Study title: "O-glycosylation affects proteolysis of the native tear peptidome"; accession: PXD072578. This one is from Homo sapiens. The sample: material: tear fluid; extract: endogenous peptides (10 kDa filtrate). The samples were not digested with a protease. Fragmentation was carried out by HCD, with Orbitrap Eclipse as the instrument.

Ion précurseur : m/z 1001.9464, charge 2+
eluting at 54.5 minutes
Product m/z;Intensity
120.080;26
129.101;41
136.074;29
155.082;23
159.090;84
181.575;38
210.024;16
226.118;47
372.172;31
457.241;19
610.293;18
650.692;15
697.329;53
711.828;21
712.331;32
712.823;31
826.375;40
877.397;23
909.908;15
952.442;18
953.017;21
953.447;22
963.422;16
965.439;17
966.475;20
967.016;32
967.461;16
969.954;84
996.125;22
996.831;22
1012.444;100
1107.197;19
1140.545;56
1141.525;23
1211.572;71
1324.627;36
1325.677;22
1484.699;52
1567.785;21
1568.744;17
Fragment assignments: 136.07 -> Imm-Y | 159.09 -> Imm-W | 372.17 -> b3 | 610.29 -> y5 | 697.33 -> y6 | 826.38 -> y7 | 969.95 -> precursor-CH4SO^2+ | 1012.44 -> y8 | 1140.55 -> y9 | 1211.57 -> y10 | 1484.70 -> y12
Possible peptides:
1) ANWM(ox)C(cam)LAKWESGYNTR (0.99)
Modified residues: oxidation on M4 and carbamidomethylation on C5
Formula: C87H127N25O26S2
Theoretical neutral mass: 2001.8826 Da
Mass error: -2.1 ppm
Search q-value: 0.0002
Protein match: Lysozyme C (LYZ, P61626)
Location: 44-59
Protein's organism: Homo sapiens
Precursor neutral mass: 2001.878 Da